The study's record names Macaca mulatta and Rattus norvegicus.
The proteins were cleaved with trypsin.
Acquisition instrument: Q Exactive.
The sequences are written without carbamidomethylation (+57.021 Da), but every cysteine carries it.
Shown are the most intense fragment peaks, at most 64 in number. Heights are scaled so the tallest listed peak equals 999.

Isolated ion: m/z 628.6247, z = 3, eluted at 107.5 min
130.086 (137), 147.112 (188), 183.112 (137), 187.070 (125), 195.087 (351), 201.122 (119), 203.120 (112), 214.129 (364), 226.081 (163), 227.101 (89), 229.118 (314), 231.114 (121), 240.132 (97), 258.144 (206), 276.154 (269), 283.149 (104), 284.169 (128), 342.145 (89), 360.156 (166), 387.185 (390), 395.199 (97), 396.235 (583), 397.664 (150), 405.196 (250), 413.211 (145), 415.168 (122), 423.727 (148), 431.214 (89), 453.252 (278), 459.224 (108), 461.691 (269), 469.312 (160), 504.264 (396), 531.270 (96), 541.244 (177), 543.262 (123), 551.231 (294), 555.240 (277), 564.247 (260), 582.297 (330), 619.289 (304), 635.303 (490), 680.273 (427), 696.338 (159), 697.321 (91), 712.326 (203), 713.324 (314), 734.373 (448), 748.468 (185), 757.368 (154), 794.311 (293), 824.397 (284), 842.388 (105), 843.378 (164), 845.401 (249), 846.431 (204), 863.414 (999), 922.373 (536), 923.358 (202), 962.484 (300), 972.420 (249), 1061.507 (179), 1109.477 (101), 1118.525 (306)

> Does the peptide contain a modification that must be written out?
Yep: phosphorylation on S3.

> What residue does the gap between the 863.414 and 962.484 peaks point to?
gap=99.070; residue=valine (V); residue mass=99.068

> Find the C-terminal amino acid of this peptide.
That is lysine (K).

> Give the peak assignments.
  863.414 y7
  396.235 b4-H3PO4
  922.373 b8
  635.303 y5
  734.373 y6
  680.273 b6
  504.264 y4
  387.185 y3-H2O
  214.129 b2
  582.297 b6-H3PO4
  229.118 internal-VE
  962.484 y8
  551.231 b5
  794.311 b7
  824.397 b8-H3PO4
  453.252 b5-H3PO4
  276.154 y2
  461.691 b8++
  405.196 y3
  845.401 y7-H2O
  258.144 y2-H2O
  147.112 y1
  360.156 internal-EVM
  696.338 b7-H3PO4
  397.664 b7++
  130.086 y1-NH3
  187.070 internal-GE
  231.114 internal-VM
  201.122 internal-VE-CO
  203.120 internal-VM-CO
  459.224 internal-VEVM
  283.149 b3-H3PO4
  342.145 internal-EVM-H2O

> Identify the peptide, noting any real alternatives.
RGS[+79.9663]IGENQVEVMVEEK [0.99]

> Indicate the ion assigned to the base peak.
m/z 863.414 is identified as y7, representing the last 7 residues (EVMVEEK), charge 1+.